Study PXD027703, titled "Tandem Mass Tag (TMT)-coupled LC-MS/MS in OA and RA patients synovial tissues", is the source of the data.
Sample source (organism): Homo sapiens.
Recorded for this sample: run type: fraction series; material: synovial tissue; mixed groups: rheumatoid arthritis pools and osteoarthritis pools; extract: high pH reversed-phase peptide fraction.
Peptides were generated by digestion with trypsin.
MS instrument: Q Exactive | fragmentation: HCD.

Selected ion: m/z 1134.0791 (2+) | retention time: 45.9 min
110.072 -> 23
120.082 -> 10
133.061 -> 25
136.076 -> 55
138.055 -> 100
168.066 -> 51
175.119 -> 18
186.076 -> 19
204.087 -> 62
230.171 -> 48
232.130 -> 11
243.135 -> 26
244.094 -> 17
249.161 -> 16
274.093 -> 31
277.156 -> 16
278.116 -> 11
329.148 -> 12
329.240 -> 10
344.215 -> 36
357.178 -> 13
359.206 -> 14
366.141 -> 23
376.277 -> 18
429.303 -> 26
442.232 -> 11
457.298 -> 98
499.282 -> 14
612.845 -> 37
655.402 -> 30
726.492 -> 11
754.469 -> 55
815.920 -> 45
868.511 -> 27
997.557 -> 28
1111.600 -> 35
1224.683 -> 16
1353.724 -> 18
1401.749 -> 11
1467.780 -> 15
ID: (+229.16)-NIPTVNENLENYYLEVN [0.99]
PTMs: a TMT 6/10/11-plex tag on the N-terminus; Monoisotopic mass: 2266.1320 Da; Share of listed intensity explained: 54%; Bond coverage: 12 of 16; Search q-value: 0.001; From protein: Lumican (LUM, P51884)
Fragment ions:
110.072 -> 23 (unassigned)
120.082 -> 10 (unassigned)
133.061 -> 25 (y1)
136.076 -> 55 (imm. Y)
138.055 -> 100 (unassigned)
168.066 -> 51 (unassigned)
175.119 -> 18 (unassigned)
186.076 -> 19 (unassigned)
204.087 -> 62 (unassigned)
230.171 -> 48 (whole tag)
232.130 -> 11 (y2)
243.135 -> 26 (int LE)
244.094 -> 17 (int NE)
249.161 -> 16 (int YL-28)
274.093 -> 31 (unassigned)
277.156 -> 16 (int YL)
278.116 -> 11 (int NY)
329.148 -> 12 (unassigned)
329.240 -> 10 (unassigned)
344.215 -> 36 (b1)
357.178 -> 13 (int ENL)
359.206 -> 14 (unassigned)
366.141 -> 23 (unassigned)
376.277 -> 18 (unassigned)
429.303 -> 26 (a2)
442.232 -> 11 (unassigned)
457.298 -> 98 (b2)
499.282 -> 14 (unassigned)
612.845 -> 37 (unassigned)
655.402 -> 30 (b4)
726.492 -> 11 (unassigned)
754.469 -> 55 (b5)
815.920 -> 45 (unassigned)
868.511 -> 27 (b6)
997.557 -> 28 (b7)
1111.600 -> 35 (b8)
1224.683 -> 16 (b9)
1353.724 -> 18 (b10)
1401.749 -> 11 (unassigned)
1467.780 -> 15 (b11)